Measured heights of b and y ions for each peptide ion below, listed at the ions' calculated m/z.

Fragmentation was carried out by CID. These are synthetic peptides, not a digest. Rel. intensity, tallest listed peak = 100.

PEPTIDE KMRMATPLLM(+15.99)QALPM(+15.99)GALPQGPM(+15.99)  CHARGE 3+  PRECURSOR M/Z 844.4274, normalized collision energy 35
263.106 5 y2
320.127 8 y3
465.257 1 b8 2+
521.799 4 b9 2+
545.239 28 y5
547.284 2 b4
595.316 6 b10 2+
618.321 2 b5
658.323 5 y6
659.346 5 b11 2+
694.864 12 b12 2+
719.369 7 b6
729.360 3 y7
751.406 49 b13 2+
786.381 3 y8
816.422 4 b7
873.450 3 b15 2+
929.506 1 b8
937.480 9 b17 2+
994.022 100 b18 2+
1030.470 26 y10
1042.590 4 b9
1106.577 60 b20 2+
1135.088 53 b21 2+
1136.570 13 y21 2+
1143.554 6 y11
1183.614 6 b22 2+
1214.591 2 y12
1342.649 2 y13
1489.685 1 y14

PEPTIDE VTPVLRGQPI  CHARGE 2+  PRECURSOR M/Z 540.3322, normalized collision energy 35
201.123 2 b2
229.155 9 y2
440.274 100 y8 2+
474.785 2 b9 2+
490.798 2 y9 2+
666.430 2 b6
683.420 2 y6
851.510 14 b8
879.541 10 y8

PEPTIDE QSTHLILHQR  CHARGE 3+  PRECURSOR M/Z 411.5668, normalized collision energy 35
333.706 25 y5 2+
390.248 75 y6 2+
440.236 75 y3
509.301 50 y8 2+
553.320 100 y4

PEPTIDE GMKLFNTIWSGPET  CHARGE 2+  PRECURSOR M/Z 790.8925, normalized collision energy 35
317.164 2 b3
346.161 12 y3
403.182 13 y4
430.248 8 b4
490.214 26 y5
577.317 31 b5
589.805 2 b10 2+
676.294 100 y6
691.360 13 b6
696.862 10 y12 2+
731.363 44 b13 2+
762.382 8 y13 2+
890.425 16 y8
905.491 79 b8
1004.468 15 y9
1091.571 50 b9
1151.537 9 y10
1178.603 27 b10
1235.624 16 b11
1264.621 11 y11
1392.716 1 y12

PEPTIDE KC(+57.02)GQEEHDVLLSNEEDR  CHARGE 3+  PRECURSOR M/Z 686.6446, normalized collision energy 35
289.133 2 b2
290.146 5 y2
346.154 3 b3
366.653 1 b6 2+
375.157 1 y6 2+
419.188 5 y3
431.699 2 y7 2+
435.182 10 b7 2+
474.213 2 b4
488.241 1 y8 2+
492.696 70 b8 2+
542.230 84 b9 2+
548.231 11 y4
595.288 2 y10 2+
598.772 100 b10 2+
603.255 8 b5
655.314 95 b11 2+
662.274 30 y5
663.818 15 y11 2+
698.830 11 b12 2+
728.339 9 y12 2+
732.298 16 b6
749.306 77 y6
755.851 4 b13 2+
820.373 11 b14 2+
856.890 2 y14 2+
862.390 72 y7
869.357 8 b7
884.894 21 b15 2+
942.407 13 b16 2+
965.416 67 y16 2+
975.474 49 y8
984.384 3 b8
1074.543 15 y9
1083.452 3 b9
1189.570 7 y10
1196.536 2 b10
1309.620 1 b11

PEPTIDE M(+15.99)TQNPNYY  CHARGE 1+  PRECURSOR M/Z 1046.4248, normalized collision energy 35
377.149 2 b3
491.192 23 b4
556.240 34 y4
588.245 2 b5
670.283 19 y5
702.288 10 b6
798.342 7 y6
865.351 100 b7

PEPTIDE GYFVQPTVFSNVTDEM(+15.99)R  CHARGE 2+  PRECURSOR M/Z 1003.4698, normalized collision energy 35
368.160 14 b3
451.197 4 y3
467.229 11 b4
557.745 1 y9 2+
566.224 5 y4
595.287 10 b5
657.803 3 y11 2+
667.272 11 y5
706.330 6 y12 2+
766.340 5 y6
770.359 9 y13 2+
793.388 2 b7
819.893 6 y14 2+
880.383 6 y7
892.456 16 b8
893.427 16 y15 2+
967.415 17 y8
1039.525 6 b9
1114.483 37 y9
1126.557 3 b10
1213.552 5 y10
1240.600 1 b11
1314.599 3 y11
1339.668 6 b12
1411.652 100 y12
1440.716 2 b13
1539.711 12 y13
1555.743 3 b14
1831.821 1 b16

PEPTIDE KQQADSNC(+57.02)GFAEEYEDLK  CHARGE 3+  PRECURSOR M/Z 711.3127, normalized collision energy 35
260.197 8 y2
375.224 19 y3
386.683 3 b7 2+
456.257 6 b4
466.698 11 b8 2+
495.209 8 b9 2+
498.730 17 y8 2+
504.266 25 y4
568.743 50 b10 2+
571.283 8 b5
572.264 19 y9 2+
600.775 14 y10 2+
604.262 75 b11 2+
658.315 8 b6
667.330 39 y5
668.783 81 b12 2+
680.790 19 y11 2+
733.304 31 b13 2+
737.811 3 y12 2+
772.358 8 b7
781.327 8 y13 2+
796.372 56 y6
814.836 17 b14 2+
874.359 11 y15 2+
879.357 28 b15 2+
925.415 86 y7
932.389 6 b8
936.871 25 b16 2+
938.389 3 y16 2+
989.411 11 b9
993.413 42 b17 2+
996.452 100 y8
1136.479 11 b10
1143.520 11 y9
1200.542 19 y10
1207.516 3 b11

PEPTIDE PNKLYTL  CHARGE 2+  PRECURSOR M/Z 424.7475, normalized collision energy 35
132.102 21 y1
212.103 35 b2
233.150 75 y2
308.676 2 b5 2+
340.198 32 b3
359.200 54 b6 2+
396.213 25 y3
453.282 39 b4
509.297 5 y4
616.345 65 b5
637.392 68 y5
717.393 58 b6
751.435 100 y6

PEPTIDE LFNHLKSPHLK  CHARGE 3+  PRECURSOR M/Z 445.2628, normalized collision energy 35
147.113 2 y1
247.658 2 y4 2+
260.197 3 y2
261.160 8 b2
291.174 3 y5 2+
355.221 3 y6 2+
377.224 7 b6 2+
397.256 3 y3
411.763 7 y7 2+
420.740 7 b7 2+
469.266 1 b8 2+
480.293 6 y8 2+
494.309 9 y4
512.262 5 b4
537.314 57 y9 2+
537.796 63 b9 2+
581.341 13 y5
594.338 12 b10 2+
610.849 100 y10 2+
625.346 5 b5
709.436 4 y6
753.441 2 b6
822.520 2 y7